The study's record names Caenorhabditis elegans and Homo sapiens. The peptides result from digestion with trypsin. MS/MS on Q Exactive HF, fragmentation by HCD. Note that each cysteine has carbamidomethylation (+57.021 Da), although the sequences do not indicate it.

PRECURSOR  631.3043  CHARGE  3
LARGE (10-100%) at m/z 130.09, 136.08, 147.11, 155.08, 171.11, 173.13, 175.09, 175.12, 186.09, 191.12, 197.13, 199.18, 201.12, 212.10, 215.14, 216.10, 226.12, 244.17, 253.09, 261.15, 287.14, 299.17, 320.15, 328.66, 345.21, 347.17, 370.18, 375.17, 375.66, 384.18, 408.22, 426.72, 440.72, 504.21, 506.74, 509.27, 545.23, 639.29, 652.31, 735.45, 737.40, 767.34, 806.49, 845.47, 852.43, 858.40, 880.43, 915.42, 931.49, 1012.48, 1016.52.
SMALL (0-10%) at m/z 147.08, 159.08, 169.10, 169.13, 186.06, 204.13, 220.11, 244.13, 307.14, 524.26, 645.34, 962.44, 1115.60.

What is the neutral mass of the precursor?
Multiplying (m/z − 1.00728) by 3 gives a neutral mass of 1890.891 Da.

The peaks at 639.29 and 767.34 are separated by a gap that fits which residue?
Here the gap is 128.05, a match for glutamine (Q) with its residue mass of 128.06.

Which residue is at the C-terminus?
K, that is, lysine.

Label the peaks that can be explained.
130.09 y1-NH3; 136.08 Y immonium; 147.11 y1; 155.08 int. PG; 212.10 int. PGG; 244.13 y2-NH3; 253.09 b2; 261.15 y2; 320.15 b5 2+; 375.17 b6-H2O 2+; 375.66 b6-NH3 2+; 384.18 b6 2+; 408.22 y3; 440.72 b7 2+; 504.21 int. PGGYE; 506.74 y9 2+; 509.27 y4; 524.26 int. HRTE; 639.29 b5; 767.34 b6; 852.43 a7; 858.40 y7; 880.43 b7; 915.42 y8; 1012.48 y9

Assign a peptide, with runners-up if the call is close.
#1 DHRTEQLPGGYETFNK (prob. 0.99)

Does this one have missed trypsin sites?
No cut occurred after R3, so the count is 1.

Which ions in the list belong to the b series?
b2, b5, b6 and b7.

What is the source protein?
Protein pat-12 (pat-12, Q95QA6, Caenorhabditis elegans), residues 607 to 622.

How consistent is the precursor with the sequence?
theoretical_mz=631.3026; error=+2.7 ppm.